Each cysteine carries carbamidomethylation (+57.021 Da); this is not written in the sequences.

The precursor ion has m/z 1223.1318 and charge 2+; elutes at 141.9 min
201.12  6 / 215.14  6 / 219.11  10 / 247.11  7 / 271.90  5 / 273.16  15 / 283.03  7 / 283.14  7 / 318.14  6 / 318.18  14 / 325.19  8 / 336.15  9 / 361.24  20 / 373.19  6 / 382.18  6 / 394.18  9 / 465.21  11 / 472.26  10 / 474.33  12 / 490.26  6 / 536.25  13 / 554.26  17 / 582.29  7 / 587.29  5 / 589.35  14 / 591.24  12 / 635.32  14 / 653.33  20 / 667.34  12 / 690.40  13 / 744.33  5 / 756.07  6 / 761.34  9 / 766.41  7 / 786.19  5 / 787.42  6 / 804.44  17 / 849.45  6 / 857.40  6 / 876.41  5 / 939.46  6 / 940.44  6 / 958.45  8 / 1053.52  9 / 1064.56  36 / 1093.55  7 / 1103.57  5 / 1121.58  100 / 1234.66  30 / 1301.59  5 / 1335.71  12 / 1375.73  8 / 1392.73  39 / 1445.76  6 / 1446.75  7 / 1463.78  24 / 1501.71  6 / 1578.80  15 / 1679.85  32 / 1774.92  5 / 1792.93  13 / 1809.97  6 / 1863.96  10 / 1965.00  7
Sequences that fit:
1) VAFYTALTDAGTLGPYNTDITLK - 0.99
Formula: C112H173N25O36
Intensity explained: 70%
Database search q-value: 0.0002
Neutral mass: 2444.249 Da
Peak identities:
201.12  6 (n/a) / 215.14  6 (internal LT) / 219.11  10 (internal AF) / 247.11  7 (n/a) / 271.90  5 (n/a) / 273.16  15 (n/a) / 283.03  7 (n/a) / 283.14  7 (n/a) / 318.14  6 (internal GPY) / 318.18  14 (b3) / 325.19  8 (n/a) / 336.15  9 (internal YTA) / 361.24  20 (y3) / 373.19  6 (n/a) / 382.18  6 (internal AFY) / 394.18  9 (n/a) / 465.21  11 (n/a) / 472.26  10 (n/a) / 474.33  12 (y4) / 490.26  6 (n/a) / 536.25  13 (n/a) / 554.26  17 (n/a) / 582.29  7 (b5) / 587.29  5 (n/a) / 589.35  14 (y5) / 591.24  12 (internal PYNTD) / 635.32  14 (b6-18) / 653.33  20 (b6) / 667.34  12 (n/a) / 690.40  13 (y6) / 744.33  5 (n/a) / 756.07  6 (n/a) / 761.34  9 (n/a) / 766.41  7 (b7) / 786.19  5 (n/a) / 787.42  6 (y7-17) / 804.44  17 (y7) / 849.45  6 (b8-18) / 857.40  6 (n/a) / 876.41  5 (n/a) / 939.46  6 (n/a) / 940.44  6 (n/a) / 958.45  8 (n/a) / 1053.52  9 (b10) / 1064.56  36 (y9) / 1093.55  7 (n/a) / 1103.57  5 (y10-18) / 1121.58  100 (y10) / 1234.66  30 (y11) / 1301.59  5 (n/a) / 1335.71  12 (y12) / 1375.73  8 (n/a) / 1392.73  39 (y13) / 1445.76  6 (y14-18) / 1446.75  7 (y14-17) / 1463.78  24 (y14) / 1501.71  6 (n/a) / 1578.80  15 (y15) / 1679.85  32 (y16) / 1774.92  5 (y17-18) / 1792.93  13 (y17) / 1809.97  6 (n/a) / 1863.96  10 (y18) / 1965.00  7 (y19)

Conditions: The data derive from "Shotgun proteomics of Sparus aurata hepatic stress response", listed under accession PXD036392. The material is from Sparus aurata. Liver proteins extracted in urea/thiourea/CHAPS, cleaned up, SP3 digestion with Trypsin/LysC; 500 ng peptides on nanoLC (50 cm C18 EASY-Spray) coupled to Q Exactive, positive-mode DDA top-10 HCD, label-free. The protease here was trypsin. Instrument of acquisition: Q Exactive.